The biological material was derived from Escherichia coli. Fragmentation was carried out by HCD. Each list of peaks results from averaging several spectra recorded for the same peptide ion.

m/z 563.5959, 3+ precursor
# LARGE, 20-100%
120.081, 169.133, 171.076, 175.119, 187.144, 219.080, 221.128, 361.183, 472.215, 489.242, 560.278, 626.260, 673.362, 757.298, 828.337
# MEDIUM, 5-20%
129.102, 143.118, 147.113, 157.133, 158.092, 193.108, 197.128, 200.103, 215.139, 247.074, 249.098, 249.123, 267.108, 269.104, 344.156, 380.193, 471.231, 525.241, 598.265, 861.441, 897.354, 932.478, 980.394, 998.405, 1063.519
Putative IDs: {"DMLEHMASTLAQGER": "99%"}
Modifications: none; Elemental formula: C68H113N21O25S2; Bond coverage: 9 of 14; Order not fixed by the main ion series: D1-M2, L3-H5, S8-T9, G13-E14
Peak assignments:
y5	560.278
y1	175.119
y4	489.242
a2	219.080
y3	361.183
b5	626.260
int(TL-CO)	187.144
b7	828.337
y6	673.362
b6	757.298
y4-NH3	472.215
b2	247.074
y1-NH3	158.092
int(LEH)	380.193
int(EH)	267.108
int(HM)	269.104
int(TL-H2O)	197.128
int(TL)	215.139
y9	932.478
int(EH-H2O)	249.098
int(AQ)	200.103
a5	598.265
b8-H2O	897.354
y3-NH3	344.156
b9-H2O	998.405
y4-H2O	471.231
y8	861.441
y10	1063.519